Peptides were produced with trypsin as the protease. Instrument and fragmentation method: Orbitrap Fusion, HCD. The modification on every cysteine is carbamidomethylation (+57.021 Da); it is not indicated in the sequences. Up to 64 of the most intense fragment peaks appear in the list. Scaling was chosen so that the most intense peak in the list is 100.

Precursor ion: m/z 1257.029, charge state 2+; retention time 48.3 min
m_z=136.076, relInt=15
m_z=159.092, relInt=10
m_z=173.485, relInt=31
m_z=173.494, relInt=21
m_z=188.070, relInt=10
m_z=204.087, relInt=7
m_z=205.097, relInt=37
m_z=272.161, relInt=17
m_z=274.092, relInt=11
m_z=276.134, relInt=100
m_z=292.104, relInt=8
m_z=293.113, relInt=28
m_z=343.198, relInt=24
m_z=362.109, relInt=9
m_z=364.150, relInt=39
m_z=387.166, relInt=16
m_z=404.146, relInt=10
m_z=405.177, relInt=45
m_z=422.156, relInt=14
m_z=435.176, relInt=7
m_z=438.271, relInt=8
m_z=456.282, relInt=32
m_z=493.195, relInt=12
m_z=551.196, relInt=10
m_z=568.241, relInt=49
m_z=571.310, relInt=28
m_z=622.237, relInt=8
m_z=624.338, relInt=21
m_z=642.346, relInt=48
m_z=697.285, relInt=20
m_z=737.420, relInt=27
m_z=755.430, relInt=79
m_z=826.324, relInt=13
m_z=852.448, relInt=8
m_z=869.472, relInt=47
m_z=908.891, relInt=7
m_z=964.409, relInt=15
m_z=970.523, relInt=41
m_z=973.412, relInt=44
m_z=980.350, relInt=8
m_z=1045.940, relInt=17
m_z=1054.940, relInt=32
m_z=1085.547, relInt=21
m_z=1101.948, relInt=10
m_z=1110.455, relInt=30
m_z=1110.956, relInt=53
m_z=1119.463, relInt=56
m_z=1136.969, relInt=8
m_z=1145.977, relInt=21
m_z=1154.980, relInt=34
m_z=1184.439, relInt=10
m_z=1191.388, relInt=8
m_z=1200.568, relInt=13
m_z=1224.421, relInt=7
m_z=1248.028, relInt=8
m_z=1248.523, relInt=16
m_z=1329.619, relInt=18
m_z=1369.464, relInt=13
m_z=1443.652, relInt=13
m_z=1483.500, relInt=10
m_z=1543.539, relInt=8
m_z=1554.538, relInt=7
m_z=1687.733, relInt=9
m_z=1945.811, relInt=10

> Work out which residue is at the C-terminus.
W (tryptophan).

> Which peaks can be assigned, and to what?
205.097 is y1, 276.134 is y2, 405.177 is y3, 568.241 is y4, 697.285 is y5, 826.324 is y6, 1184.439 is y9, 1543.539 is y12, 272.161 is b3, 343.198 is b4, 456.282 is b5, 571.310 is b6, 642.346 is b7, 755.430 is b8, 869.472 is b9, 970.523 is b10, 1085.547 is b11, 1200.568 is b12, 1329.619 is b13, 1443.652 is b14, 1687.733 is b16, 1945.811 is b18, 387.166 is y3-H2O, 438.271 is b5-H2O, 624.338 is b7-H2O, 737.420 is b8-H2O, 852.448 is b9-NH3, 1248.028 is parent-H2O²⁺, 1248.523 is parent-NH3²⁺, 293.113 is EY internal, 364.150 is YEA internal, 404.146 is EEY-H2O internal, 422.156 is EEY internal, 493.195 is EYEA internal, 551.196 is EEEY internal, 136.076 is Imm-Y, 159.092 is Imm-W

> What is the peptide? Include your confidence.
SLAALDALNTDDENDEEEYEAW
Posterior probability: 99%

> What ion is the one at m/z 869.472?
Assignment for m/z 869.472: b9, i.e. the first 9 residues (SLAALDALN), charge 1+.

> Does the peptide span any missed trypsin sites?
No site was missed.

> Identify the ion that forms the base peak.
m/z 276.134 corresponds to y2, i.e. the last 2 residues (AW), charge 1+.